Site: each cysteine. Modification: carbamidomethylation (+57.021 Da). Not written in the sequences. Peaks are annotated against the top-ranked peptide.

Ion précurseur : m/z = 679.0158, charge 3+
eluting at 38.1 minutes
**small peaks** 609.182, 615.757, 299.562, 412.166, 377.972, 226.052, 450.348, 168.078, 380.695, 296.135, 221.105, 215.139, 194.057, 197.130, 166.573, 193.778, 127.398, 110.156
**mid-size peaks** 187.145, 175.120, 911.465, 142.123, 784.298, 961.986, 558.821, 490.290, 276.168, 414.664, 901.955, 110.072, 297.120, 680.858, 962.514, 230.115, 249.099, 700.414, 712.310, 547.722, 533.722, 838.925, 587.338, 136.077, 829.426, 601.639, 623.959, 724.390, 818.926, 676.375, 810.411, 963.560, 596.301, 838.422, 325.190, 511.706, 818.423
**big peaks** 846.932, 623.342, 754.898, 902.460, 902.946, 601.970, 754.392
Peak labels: {"y1 +R": 175.12, "y8^2+": 490.29, "y9^2+ +H": 558.82, "y10^2+ +E": 623.34, "y11^2+ +D": 680.86, "y12^2+ +F": 754.39, "y13^2+ +Q": 818.42, "y14^2+ +G": 846.93, "b2 +IT": 215.14, "y6-NH3": 700.41, "y14-NH3^2+": 838.42, "y15-H2O^2+": 901.96, "b2-H2O": 197.13, "b3-H2O": 325.19, "a2": 187.15, "int(TQ)": 230.12, "immonium H": 110.07, "immonium Y": 136.08, "y12^2+ iso1": 754.90, "y13^2+ iso1": 818.93, "y14-NH3^2+ iso1": 838.93, "y15-H2O^2+ iso1": 902.46}
Candidates, best first:
  ITQGQFDEHYVLSSRVR 0.90
Formula: C89H139N27O28
Calculated monoisotopic mass: 2034.0283 Da
Share of listed intensity explained: 54%
Bonds covered: 9 of 16
Protein match: Creatine kinase S-type, mitochondrial (CKMT2, P17540)
Residues: 150-166
Organism: Homo sapiens
Order taken from the database: I1-T2, Y10-V16

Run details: The material is from Homo sapiens. Enzyme: trypsin. The fragmentation method was HCD.